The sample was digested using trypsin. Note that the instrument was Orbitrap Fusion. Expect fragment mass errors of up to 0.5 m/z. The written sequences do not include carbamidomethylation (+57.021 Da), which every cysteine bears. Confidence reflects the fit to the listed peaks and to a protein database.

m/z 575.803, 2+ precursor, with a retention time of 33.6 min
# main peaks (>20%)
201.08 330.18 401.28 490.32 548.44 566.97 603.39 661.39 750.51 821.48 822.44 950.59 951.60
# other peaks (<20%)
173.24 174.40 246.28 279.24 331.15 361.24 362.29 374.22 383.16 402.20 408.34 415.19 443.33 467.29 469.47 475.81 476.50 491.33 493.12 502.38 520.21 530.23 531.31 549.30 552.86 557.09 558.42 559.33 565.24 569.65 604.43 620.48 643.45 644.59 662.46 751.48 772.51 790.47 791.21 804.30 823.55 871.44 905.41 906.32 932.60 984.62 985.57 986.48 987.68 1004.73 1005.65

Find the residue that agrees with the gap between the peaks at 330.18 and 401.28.
With a residue mass of 71.04, alanine (A) matches the gap of 71.10.

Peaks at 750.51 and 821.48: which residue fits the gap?
For a gap of 70.97, the match is alanine (A), with residue mass 71.04.

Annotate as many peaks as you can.
246.28  y2
361.24  y3
490.32  y4
603.39  y5
750.51  y6
821.48  y7
950.59  y8
475.81  y8 2+
201.08  b2
330.18  b3
401.28  b4
548.44  b5
661.39  b6
790.47  b7
905.41  b8
1004.73  b9
932.60  y8-H2O
530.23  b5-H2O
643.45  b6-H2O
772.51  b7-H2O
986.48  b9-H2O
173.24  a2
566.97  p-H2O 2+
362.29  y3 13C
402.20  b4 13C
491.33  y4 13C
531.31  b5-H2O 13C
549.30  b5 13C
604.43  y5 13C
644.59  b6-H2O 13C
662.46  b6 13C
751.48  y6 13C
822.44  y7 13C
906.32  b8 13C
951.60  y8 13C
987.68  b9-H2O 13C
1005.65  b9 13C

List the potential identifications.
SLEAFLEDVK (firm, 99%)